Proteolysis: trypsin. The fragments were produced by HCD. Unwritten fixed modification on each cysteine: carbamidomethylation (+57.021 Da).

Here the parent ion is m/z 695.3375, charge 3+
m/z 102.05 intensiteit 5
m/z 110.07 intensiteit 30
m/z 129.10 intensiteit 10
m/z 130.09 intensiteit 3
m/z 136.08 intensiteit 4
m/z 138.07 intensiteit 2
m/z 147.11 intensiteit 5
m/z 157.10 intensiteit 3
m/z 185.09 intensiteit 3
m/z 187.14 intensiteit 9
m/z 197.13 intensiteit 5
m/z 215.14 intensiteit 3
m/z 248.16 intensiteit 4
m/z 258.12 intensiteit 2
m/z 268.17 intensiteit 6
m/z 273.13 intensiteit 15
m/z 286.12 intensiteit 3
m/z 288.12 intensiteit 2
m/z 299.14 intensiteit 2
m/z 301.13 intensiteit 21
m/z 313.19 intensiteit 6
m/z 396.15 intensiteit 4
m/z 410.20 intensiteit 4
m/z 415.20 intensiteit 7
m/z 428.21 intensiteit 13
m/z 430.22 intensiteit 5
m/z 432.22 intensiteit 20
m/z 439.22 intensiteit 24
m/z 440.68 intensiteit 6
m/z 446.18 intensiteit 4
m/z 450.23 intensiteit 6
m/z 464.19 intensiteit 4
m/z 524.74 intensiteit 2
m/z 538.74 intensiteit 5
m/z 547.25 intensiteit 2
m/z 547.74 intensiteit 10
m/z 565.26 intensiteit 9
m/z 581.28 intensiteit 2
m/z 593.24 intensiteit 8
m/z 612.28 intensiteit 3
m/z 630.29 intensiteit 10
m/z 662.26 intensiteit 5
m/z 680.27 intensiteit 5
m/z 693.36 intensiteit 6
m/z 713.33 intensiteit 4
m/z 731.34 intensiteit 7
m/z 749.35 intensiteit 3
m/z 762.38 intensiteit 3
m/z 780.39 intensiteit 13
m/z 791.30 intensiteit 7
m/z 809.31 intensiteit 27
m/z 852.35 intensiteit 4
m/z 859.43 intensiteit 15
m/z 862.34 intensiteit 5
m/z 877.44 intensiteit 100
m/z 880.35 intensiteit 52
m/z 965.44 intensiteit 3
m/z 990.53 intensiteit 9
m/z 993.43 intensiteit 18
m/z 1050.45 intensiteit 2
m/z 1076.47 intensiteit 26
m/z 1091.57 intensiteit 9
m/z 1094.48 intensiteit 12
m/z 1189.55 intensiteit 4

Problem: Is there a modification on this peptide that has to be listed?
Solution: Yes, the peptide is modified: oxidation on W15.

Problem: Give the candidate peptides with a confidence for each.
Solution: HYYESEALTIPSKDW(+15.99)TK 0.90

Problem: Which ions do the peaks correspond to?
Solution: y7+ at 877.44; b7+ at 880.35; H immonium at 110.07; b6+ at 809.31; b9-H2O+ at 1076.47; y7++ at 439.22; b2+ at 301.13; y3-H2O+ at 432.22; b8+ at 993.43; y7-H2O+ at 859.43; a2+ at 273.13; int(PSKD) at 428.21; y6+ at 780.39; b9+ at 1094.48; y1-H2O+ at 129.10; b9++ at 547.74; int(PSKDW(+15.99)) at 630.29; y8+ at 990.53; y9+ at 1091.57; y4+ at 565.26; int(LT-CO) at 187.14; b4+ at 593.24; int(PSKDW(+15.99)T) at 731.34; b6-H2O+ at 791.30; y3+ at 450.23; y5+ at 693.36; int(PSK) at 313.19; b7++ at 440.68; b5+ at 680.27; y7-H2O++ at 430.22; y1+ at 147.11; E immonium at 102.05; int(LT-H2O) at 197.13; b5-H2O+ at 662.26; b7-H2O+ at 862.34; b9-H2O++ at 538.74; y2+ at 248.16; b6-H2O++ at 396.15; b3+ at 464.19; b3-H2O+ at 446.18; a7+ at 852.35; Y immonium at 136.08; b10-H2O+ at 1189.55; y1-NH3+ at 130.09; int(LT) at 215.14; a8+ at 965.44; int(PS) at 185.09; y6-H2O+ at 762.38; int(PS-CO) at 157.10; b4-H2O++ at 288.12; y4-H2O+ at 547.25

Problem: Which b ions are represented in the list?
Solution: b2, b3, b4, b5, b6, b7, b8 and b9.

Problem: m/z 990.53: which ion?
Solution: The ion observed at m/z 990.53 is y8+. It represents the last 8 residues (IPSKDWTK), charge 1+.

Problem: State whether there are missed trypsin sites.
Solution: The peptide has 1, after K13.

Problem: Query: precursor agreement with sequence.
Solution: Calculated m/z 695.3372 implies an error of +0.4 ppm.